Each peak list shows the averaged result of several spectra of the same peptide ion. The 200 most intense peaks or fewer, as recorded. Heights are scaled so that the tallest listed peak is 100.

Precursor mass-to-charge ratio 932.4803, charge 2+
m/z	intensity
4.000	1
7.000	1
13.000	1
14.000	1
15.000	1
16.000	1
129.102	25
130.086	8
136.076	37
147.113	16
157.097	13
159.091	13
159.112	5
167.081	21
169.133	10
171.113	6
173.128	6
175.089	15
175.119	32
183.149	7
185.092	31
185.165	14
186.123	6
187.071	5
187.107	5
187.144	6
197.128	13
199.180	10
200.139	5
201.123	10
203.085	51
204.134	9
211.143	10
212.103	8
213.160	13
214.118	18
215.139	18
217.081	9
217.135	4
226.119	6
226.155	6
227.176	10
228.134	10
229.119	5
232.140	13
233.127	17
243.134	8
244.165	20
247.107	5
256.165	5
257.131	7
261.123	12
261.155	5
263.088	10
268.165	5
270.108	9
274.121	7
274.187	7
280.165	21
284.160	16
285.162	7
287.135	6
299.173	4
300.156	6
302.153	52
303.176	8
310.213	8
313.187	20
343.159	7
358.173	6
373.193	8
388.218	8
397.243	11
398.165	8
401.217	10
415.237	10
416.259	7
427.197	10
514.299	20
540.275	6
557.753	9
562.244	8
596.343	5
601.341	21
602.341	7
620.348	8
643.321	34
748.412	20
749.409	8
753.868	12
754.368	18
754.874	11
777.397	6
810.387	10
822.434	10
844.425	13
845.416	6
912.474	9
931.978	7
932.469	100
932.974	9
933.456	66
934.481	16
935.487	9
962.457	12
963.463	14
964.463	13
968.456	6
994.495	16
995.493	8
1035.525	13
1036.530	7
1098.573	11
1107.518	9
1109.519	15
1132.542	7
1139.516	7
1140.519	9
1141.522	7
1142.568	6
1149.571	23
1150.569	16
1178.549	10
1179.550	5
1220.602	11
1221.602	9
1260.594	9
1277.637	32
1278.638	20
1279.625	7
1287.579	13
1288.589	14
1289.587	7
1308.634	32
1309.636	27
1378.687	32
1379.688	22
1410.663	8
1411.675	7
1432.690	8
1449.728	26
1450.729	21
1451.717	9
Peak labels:
- 175.119: y1
- 232.140: y2
- 303.176: y3
- 416.259: y4
- 601.341: y6
- 748.412: y7
- 934.481: y8
- 1035.525: y9
- 1149.571: y10
- 1220.602: y11
- 1277.637: y12
- 1378.687: y13
- 1449.728: y14
- 203.085: b2
- 302.153: b3
- 415.237: b4
- 285.162: y3-H2O
- 1132.542: y10-NH3
- 1432.690: y14-NH3
- 822.434: y16-H2O++
- 175.089: a2
- 932.469: parent++
- 287.135: int ANT
- 299.173: int GQL
- 313.187: int QLA
- 159.091: W immonium
- 602.341: y6 iso1
- 749.409: y7 iso1
- 932.974: parent++ iso1
- 935.487: y8 iso1
- 1036.530: y9 iso1
- 1150.569: y10 iso1
- 1221.602: y11 iso1
- 1278.638: y12 iso1
- 1279.625: y12 iso2
- 1379.688: y13 iso1
- 1450.729: y14 iso1
- 1451.717: y14 iso2
Assignment: AMVIATGANTWFGQLAGR
Estimated probability: 99%
Elemental formula: C83H130N24O23S | Monoisotopic mass: 1862.9461 Da | Share of listed intensity explained: 38% | From protein: Magnesium-transporting ATPase, P-type 1 (mgtA, P0ABB8) | Position in protein: 253-270 | Species: Escherichia coli

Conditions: The sample originates from Escherichia coli. MS/MS fragmentation: HCD.